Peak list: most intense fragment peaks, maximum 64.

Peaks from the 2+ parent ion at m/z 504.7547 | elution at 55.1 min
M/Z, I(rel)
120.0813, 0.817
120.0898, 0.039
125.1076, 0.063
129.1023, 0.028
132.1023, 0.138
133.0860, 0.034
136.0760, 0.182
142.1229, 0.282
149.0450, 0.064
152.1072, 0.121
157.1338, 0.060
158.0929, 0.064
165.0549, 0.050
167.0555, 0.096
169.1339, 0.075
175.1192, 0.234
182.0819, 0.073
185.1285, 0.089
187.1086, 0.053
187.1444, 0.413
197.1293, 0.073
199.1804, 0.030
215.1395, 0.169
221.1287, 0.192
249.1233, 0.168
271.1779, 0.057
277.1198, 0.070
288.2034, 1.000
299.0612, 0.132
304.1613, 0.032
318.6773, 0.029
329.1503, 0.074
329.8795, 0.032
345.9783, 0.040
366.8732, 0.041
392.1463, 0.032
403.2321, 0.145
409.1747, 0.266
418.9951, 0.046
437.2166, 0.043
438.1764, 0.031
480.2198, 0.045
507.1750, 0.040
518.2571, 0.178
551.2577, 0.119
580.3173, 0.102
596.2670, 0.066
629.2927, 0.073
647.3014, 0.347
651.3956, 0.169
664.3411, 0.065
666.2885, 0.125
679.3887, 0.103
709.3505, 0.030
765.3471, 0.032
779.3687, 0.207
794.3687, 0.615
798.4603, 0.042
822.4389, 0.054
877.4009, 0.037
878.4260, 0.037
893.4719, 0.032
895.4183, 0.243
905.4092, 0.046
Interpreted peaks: y2 288.2034, imm. F 120.0813, y6 794.3687, a2 187.1444, y5 647.3014, y7 895.4183, y1 175.1192, TF-CO internal 221.1287, y4 518.2571, b2 215.1395, TF internal 249.1233, y3 403.2321, y5-H2O 629.2927, b2-H2O 197.1293, FE internal 277.1198, y1-NH3 158.0929, y2-NH3 271.1779, FEDD internal 507.1750, y7-H2O 877.4009, FED internal 392.1463
What it could be:
1) LTFEDDLR [99%]
Modifications: none
Precursor error: +2.4 ppm
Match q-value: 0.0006
Species: Salpingoeca rosetta
Neutral mass: 1007.495 Da

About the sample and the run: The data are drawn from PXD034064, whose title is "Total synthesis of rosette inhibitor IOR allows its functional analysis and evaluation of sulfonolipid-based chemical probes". Protease: trypsin.